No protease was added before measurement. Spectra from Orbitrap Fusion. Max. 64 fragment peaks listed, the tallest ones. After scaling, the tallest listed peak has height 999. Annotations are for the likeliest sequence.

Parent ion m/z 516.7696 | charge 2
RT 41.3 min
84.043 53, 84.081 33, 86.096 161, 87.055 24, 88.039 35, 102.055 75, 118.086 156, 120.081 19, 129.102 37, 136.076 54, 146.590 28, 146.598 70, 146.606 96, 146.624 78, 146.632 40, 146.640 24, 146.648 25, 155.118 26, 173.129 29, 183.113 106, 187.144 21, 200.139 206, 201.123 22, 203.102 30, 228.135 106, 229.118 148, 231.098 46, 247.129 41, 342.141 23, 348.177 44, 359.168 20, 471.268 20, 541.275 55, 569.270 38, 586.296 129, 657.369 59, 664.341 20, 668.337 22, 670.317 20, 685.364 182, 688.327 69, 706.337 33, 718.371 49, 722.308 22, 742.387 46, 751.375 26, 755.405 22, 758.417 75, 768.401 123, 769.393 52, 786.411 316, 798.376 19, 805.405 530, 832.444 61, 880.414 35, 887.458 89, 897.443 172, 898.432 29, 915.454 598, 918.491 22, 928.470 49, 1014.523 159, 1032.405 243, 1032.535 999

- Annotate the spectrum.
  84.043 -> imm E-H2O, 86.096 -> imm L/I, 87.055 -> a(1), 88.039 -> imm D, 102.055 -> imm E, 118.086 -> y(1), 173.129 -> LS-CO internal, 183.113 -> LS-H2O internal, 200.139 -> a(2), 201.123 -> LS internal, 203.102 -> TE-CO internal, 228.135 -> b(2), 229.118 -> y(2)-H2O, 231.098 -> TE internal, 247.129 -> y(2), 348.177 -> y(3), 359.168 -> SRD internal, 471.268 -> b(4), 569.270 -> b(5)-NH3, 586.296 -> b(5), 657.369 -> a(6), 668.337 -> b(6)-NH3, 685.364 -> b(6), 718.371 -> y(6), 758.417 -> a(7), 768.401 -> b(7)-H2O, 786.411 -> b(7), 805.405 -> y(7), 887.458 -> a(8), 897.443 -> b(8)-H2O, 898.432 -> b(8)-NH3, 915.454 -> b(8), 918.491 -> y(8), 1032.535 -> precursor

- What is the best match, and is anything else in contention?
  * NLSRDVTEV (confidence 0.99)

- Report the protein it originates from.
  Nucleolysin TIAR (TIAL1, Q01085), residues 15 to 23.

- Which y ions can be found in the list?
  y1, y2, y3, y6, y7 and y8.

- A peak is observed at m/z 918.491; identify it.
  The ion y(8) accounts for m/z 918.491: the last 8 residues (LSRDVTEV), charge 1+.

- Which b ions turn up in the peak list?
  b2, b4, b5, b6, b7 and b8.